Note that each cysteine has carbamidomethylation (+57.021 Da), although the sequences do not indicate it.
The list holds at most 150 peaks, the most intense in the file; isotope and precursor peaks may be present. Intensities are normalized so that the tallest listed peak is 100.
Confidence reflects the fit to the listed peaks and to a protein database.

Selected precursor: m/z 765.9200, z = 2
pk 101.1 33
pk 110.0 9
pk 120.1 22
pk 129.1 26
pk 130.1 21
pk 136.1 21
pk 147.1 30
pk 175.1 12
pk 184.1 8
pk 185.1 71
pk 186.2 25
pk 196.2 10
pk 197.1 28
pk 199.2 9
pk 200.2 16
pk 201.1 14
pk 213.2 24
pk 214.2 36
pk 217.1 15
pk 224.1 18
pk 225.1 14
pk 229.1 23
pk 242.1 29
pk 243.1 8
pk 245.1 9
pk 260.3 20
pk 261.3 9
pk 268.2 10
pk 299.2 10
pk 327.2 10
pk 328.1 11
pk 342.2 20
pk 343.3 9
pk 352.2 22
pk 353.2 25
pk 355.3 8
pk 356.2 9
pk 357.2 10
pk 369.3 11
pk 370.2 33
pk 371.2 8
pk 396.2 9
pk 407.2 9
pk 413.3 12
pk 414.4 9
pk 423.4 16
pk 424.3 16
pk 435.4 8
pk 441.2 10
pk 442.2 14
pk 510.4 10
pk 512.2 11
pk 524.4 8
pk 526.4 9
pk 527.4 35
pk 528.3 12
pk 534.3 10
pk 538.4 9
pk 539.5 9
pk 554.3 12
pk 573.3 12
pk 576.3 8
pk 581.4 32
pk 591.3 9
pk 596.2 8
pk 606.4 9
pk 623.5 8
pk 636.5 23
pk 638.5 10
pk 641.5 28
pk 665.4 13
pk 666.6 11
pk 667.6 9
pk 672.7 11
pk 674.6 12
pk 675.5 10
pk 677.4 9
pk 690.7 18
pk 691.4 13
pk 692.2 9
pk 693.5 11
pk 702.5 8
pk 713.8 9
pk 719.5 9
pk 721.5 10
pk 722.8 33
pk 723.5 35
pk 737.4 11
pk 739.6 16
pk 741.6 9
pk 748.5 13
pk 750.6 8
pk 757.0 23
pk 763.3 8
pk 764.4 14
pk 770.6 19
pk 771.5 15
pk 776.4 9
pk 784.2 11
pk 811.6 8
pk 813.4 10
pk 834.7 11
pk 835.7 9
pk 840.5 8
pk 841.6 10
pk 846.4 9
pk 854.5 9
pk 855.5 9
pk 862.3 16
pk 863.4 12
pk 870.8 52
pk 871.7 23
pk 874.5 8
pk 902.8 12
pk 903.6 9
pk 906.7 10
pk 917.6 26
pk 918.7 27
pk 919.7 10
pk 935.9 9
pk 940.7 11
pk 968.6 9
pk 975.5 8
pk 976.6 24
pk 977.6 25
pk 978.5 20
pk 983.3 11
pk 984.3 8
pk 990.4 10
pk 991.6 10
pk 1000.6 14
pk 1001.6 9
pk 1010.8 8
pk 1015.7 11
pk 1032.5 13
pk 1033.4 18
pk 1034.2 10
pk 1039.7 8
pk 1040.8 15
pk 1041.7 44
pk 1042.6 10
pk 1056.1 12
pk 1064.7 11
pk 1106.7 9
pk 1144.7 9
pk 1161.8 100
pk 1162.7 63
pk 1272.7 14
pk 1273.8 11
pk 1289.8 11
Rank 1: QLQPFFENPGLIK
Match confidence: 99%
Calculated monoisotopic mass: 1529.8242 Da
Precursor mass error: +0.8 ppm
Bond coverage: 9 of 12
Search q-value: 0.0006
Taxon: Toxoplasma gondii
Residues whose order the peaks leave open: Q1-L2, P9-L11
Annotated peaks: 101.1 = a_1+; 120.1 = immonium F; 147.1 = y_1+; 214.2 = a_2+; 224.1 = b_2-H2O+; 242.1 = b_2+; 260.3 = y_2+; 342.2 = a_3+; 352.2 = b_3-H2O+; 353.2 = b_3-NH3+; 370.2 = b_3+; 371.2 = b_3+ isotope; 413.3 = y_4-NH3+; 510.4 = y_5-NH3+; 527.4 = y_5+; 528.3 = y_5+ isotope; 581.4 = y_10++; 641.5 = y_6+; 757.0 = prec-H2O++; 770.6 = y_7+; 917.6 = y_8+; 1064.7 = y_9+; 1144.7 = y_10-NH3+; 1161.8 = y_10+; 1162.7 = y_10+ isotope; 1289.8 = y_11+

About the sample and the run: Sample source (organism): Toxoplasma gondii. Peptides were produced with trypsin as the protease. The spectra were recorded on Orbitrap Eclipse. Fragment masses are of low resolution, good to about 0.5 m/z.